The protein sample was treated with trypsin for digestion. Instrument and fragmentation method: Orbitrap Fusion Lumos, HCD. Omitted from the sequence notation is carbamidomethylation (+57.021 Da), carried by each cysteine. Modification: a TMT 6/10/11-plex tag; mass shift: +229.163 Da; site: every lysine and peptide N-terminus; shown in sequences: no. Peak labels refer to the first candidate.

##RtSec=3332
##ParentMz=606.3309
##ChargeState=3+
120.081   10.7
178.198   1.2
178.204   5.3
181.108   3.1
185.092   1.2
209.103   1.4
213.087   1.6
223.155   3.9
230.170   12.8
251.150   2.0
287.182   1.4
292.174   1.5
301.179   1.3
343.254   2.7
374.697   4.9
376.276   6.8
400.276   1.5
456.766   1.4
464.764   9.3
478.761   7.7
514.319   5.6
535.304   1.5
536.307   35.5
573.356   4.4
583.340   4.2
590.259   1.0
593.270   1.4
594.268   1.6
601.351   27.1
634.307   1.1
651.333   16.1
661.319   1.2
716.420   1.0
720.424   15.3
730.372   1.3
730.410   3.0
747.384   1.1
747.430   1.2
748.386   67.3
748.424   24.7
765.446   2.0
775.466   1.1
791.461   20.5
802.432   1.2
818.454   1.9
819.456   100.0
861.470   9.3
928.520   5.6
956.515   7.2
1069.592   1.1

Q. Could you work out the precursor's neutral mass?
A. The expression (m/z − 1.00728) × 3 evaluates to 1815.971 Da.

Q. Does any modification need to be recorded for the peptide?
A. No.

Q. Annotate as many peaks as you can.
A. {"120.081": "F immonium", "181.108": "int. AH-CO", "185.092": "int. PD-CO", "209.103": "int. AH", "213.087": "int. PD", "223.155": "int. HL-CO", "230.170": "tag ion", "251.150": "int. HL", "343.254": "b1+", "374.697": "y4++", "376.276": "y1+", "400.276": "b2+", "478.761": "b7++", "514.319": "b3+", "535.304": "b8++", "536.307": "y2+", "573.356": "a4+", "583.340": "b4-H2O+", "601.351": "b4+", "634.307": "y3-NH3+", "651.333": "y3+", "720.424": "a5+", "730.372": "y4-H2O+", "730.410": "b5-H2O+", "748.386": "y4+", "748.424": "b5+", "791.461": "a6+", "802.432": "b6-NH3+", "819.456": "b6+", "861.470": "y5+", "928.520": "a7+", "956.515": "b7+", "1069.592": "b8+"}

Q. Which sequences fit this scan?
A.
1) LGNSFAHLPDCK (confidence 0.99)

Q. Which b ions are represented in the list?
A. b1, b2, b3, b4, b5, b6, b7 and b8.